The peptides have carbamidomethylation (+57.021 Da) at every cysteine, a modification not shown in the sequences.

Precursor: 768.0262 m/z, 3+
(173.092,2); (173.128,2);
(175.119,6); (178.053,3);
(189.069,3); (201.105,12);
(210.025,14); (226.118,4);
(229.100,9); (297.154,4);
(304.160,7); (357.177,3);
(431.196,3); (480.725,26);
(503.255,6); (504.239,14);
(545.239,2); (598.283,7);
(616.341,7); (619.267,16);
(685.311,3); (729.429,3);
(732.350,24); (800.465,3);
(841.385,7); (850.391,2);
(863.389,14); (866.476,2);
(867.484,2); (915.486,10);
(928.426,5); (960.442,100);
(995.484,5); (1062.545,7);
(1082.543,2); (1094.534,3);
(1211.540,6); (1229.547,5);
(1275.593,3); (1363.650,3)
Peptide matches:
1. GMLENPQASVDSLPMLDAEER, 99%
Formula: C95H156N26O36S2
Calculated monoisotopic mass: 2301.0617 Da
Intensity explained: 78%
Bond coverage: 14 of 20
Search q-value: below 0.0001
Source protein: Probable non-ribosomal peptide synthetase (PA2402, Q9I179)
Neutral mass: 2301.057 Da
Order not shown by the fragments: G1-M2, L3-E4, P6-A8, D11-S12, A18-E19
Marked peaks: [(175.119, "y1"), (189.069, "b2"), (201.105, "internal-PM-CO"), (226.118, "internal-PQ"), (229.100, "internal-PM"), (297.154, "internal-PQA"), (304.160, "y2"), (357.177, "internal-LEN"), (431.196, "b4"), (480.725, "y8++"), (504.239, "y4"), (545.239, "b5"), (598.283, "internal-PQASVD"), (619.267, "y5"), (732.350, "y6"), (841.385, "b8"), (863.389, "y7"), (928.426, "b9"), (960.442, "y8"), (1211.540, "b12-H2O"), (1229.547, "b12"), (1275.593, "y11")]

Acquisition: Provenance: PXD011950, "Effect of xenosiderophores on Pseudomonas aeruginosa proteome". Material from Pseudomonas aeruginosa PAO1 was analysed. Cells lysed by sonication; protein precipitated with ammonium acetate in methanol, reduced, alkylated and digested with trypsin; nanoLC-MS/MS on an EASY-nLC 1000 with a Q Exactive Plus, label-free shotgun proteomics. Experimental condition: strain: PAO1; material: cell lysate; medium: iron-starvation medium. Digestion of the proteins employed trypsin.